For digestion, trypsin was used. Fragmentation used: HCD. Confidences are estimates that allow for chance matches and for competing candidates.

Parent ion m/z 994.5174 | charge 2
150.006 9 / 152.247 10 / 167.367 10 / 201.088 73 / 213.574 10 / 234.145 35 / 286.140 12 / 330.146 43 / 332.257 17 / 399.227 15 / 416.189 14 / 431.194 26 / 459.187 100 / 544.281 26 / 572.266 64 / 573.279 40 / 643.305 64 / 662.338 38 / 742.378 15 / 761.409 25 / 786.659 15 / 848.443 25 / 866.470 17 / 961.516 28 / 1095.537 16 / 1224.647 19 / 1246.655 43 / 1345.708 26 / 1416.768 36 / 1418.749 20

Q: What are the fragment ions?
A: 234.145 y2; 662.338 y6; 761.409 y7; 848.443 y8; 961.516 y9; 1246.655 y12; 1345.708 y13; 1416.768 y14; 330.146 b3; 459.187 b4; 572.266 b5; 643.305 b6; 742.378 b7; 573.279 y5-H2O; 431.194 a4; 544.281 a5; 201.088 int(AE); 286.140 int(AVD); 399.227 int(IAVD)

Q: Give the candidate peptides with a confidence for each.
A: [Gln->pyro-Glu]-QFAEIAVDAVLSVADIESK, probability 0.99

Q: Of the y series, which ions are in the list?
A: y2, y6, y7, y8, y9, y12, y13 and y14.

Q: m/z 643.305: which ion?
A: For m/z 643.305, the assignment is b6: the first 6 residues (QFAEIA), charge 1+.